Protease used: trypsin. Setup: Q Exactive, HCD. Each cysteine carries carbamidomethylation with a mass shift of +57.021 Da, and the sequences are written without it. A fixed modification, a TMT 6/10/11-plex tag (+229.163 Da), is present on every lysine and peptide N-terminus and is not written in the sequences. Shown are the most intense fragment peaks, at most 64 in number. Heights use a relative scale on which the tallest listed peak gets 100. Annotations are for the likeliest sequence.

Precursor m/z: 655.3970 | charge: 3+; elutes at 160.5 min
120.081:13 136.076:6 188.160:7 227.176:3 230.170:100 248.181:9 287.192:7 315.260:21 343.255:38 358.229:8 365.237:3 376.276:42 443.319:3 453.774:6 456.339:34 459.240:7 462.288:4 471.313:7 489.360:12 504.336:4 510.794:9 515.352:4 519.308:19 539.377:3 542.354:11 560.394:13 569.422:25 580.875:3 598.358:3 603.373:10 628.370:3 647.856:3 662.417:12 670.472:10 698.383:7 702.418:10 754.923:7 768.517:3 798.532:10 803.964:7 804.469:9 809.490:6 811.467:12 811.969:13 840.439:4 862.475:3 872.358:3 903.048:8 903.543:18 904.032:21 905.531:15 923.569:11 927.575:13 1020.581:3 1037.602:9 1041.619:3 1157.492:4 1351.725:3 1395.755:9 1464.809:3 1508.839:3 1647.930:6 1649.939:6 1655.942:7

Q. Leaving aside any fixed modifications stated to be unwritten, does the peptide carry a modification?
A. Negative.

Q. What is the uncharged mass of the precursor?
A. With 1.00728 as the proton mass, (m/z − 1.00728) × 3 = 1963.169 Da.

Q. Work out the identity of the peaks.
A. 120.081: immonium F; 227.176: internal LL; 230.170: tag ion; 315.260: a1; 343.255: b1; 376.276: y1; 453.774: y5-NH3^2; 456.339: b2; 462.288: y5^2; 510.794: y6-NH3^2; 515.352: y2-NH3; 519.308: y6^2; 569.422: b3; 647.856: y8^2; 662.417: y3-NH3; 670.472: b4; 698.383: y9^2; 754.923: y10^2; 798.532: b5; 809.490: y4-NH3; 811.467: y11^2; 811.969: y11^2 13C; 923.569: y5; 927.575: b6; 1020.581: y6-NH3; 1037.602: y6; 1041.619: b7; 1395.755: y9; 1508.839: y10

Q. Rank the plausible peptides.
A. ILLTQENPFFRK
Confidence in the match: 99%

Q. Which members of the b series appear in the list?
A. b1, b2, b3, b4, b5, b6 and b7.

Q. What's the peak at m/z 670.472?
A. The peak at m/z 670.472 is the ion b4, which here means the first 4 residues (ILLT), charge 1+.